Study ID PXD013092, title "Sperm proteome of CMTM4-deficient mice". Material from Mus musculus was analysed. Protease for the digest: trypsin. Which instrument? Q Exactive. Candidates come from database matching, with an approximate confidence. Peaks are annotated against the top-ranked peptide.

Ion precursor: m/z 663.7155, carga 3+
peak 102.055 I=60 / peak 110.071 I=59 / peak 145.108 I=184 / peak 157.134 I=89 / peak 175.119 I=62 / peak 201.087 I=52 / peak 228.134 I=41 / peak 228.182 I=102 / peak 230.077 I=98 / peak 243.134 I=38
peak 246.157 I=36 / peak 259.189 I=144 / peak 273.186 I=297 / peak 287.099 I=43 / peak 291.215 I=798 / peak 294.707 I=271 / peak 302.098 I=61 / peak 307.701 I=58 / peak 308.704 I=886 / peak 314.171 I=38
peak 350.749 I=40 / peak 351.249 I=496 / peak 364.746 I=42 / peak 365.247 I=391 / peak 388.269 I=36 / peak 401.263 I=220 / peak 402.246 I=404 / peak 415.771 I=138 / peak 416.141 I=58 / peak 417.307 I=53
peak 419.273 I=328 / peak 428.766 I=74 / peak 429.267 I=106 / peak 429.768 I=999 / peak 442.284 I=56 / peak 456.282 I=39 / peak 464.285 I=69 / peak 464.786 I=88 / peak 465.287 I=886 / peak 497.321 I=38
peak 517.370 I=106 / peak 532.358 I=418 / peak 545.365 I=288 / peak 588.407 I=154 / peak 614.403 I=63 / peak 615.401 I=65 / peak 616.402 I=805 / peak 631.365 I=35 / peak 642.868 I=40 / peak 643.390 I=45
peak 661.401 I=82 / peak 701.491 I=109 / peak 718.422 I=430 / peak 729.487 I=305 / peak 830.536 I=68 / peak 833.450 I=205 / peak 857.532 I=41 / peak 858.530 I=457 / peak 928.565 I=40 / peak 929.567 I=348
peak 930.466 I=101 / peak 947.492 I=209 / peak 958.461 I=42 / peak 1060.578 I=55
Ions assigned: 102.055 immonium E; 145.108 whole tag; 201.087 EA internal; 228.134 LN internal; 230.077 ND internal; 243.134 IE internal; 273.186 b3^2; 287.099 NDG internal; 291.215 y1; 302.098 DGE internal; 308.704 b4^2; 314.171 AIE internal; 365.247 b5^2; 401.263 y2-H2O; 402.246 y2-NH3; 416.141 NDGE internal; 417.307 b1; 419.273 y2; 429.768 b6^2; 456.282 b7-H2O^2; 465.287 b7^2; 517.370 a3; 532.358 y3; 545.365 b3; 588.407 a4; 616.402 b4; 643.390 y4-H2O; 661.401 y4; 701.491 a5; 718.422 y5; 729.487 b5; 830.536 a6; 833.450 y6; 858.530 b6; 929.567 b7; 930.466 y7-NH3; 947.492 y7; 1060.578 y8
Candidate: [iTRAQ4plex]-K[iTRAQ4plex]GAAIEALNDGELQK[iTRAQ4plex] [secure]
Mods: an iTRAQ 4-plex tag on the N-terminus, an iTRAQ 4-plex tag on K1 and an iTRAQ 4-plex tag on K15 | Chemical formula: C78[13C]9H149N22[15N]3O27 | Monoisotopic mass: 1988.1268 Da | Mass error: -1.1 ppm | Backbone bonds with an ion: 13 of 14 | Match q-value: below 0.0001 | Protein: Hsc70-interacting protein (St13, Q99L47) | Position in protein: 117-131 | Species: Mus musculus | Neutral mass: 1988.125 Da